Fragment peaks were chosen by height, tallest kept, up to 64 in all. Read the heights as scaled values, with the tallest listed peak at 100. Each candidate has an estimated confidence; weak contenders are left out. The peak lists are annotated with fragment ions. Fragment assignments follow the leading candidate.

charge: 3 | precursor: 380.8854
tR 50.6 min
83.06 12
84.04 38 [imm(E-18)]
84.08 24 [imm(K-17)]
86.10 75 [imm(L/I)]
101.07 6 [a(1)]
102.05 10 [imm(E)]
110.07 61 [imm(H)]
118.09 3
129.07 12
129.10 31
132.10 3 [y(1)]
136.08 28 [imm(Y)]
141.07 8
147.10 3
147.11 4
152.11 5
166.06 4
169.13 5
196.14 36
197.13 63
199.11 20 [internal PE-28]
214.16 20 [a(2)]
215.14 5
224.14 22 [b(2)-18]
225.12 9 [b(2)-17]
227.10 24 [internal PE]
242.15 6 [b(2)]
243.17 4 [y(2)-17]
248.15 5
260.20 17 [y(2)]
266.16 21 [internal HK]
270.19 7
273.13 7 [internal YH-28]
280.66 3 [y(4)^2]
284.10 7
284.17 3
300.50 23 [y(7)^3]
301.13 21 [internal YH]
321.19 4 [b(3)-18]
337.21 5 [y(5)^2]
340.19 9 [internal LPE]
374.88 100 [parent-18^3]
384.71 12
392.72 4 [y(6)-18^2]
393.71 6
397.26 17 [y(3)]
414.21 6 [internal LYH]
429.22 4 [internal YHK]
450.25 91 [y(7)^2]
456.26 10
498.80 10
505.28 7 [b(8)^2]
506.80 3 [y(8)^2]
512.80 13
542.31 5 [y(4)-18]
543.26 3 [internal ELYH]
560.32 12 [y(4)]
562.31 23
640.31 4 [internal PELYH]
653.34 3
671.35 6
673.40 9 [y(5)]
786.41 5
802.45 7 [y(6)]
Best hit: QLPELYHKI
How sure: confident
Other possibilities: n/a
Calculated monoisotopic mass: 1139.6339 Da | Precursor mass error: +0.4 ppm | Matched intensity: 71% | Bonds covered: 8 of 8 | Neutral mass: 1139.634 Da | Order not fixed by the main ion series: none

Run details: Organism: Homo sapiens. The sample: run type: fraction series; strain: SK-N-MC expressing HLA-A*02:01; material: cells; health: Ewing sarcoma; treatment: interferon gamma; dose: 100 IU/mL; time: 24 h; extract: HLA class I peptides (bb7.2 immunoprecipitation); fraction: 10. Protease treatment was omitted before the peptides were measured. Spectra were recorded on Orbitrap Fusion using HCD fragmentation.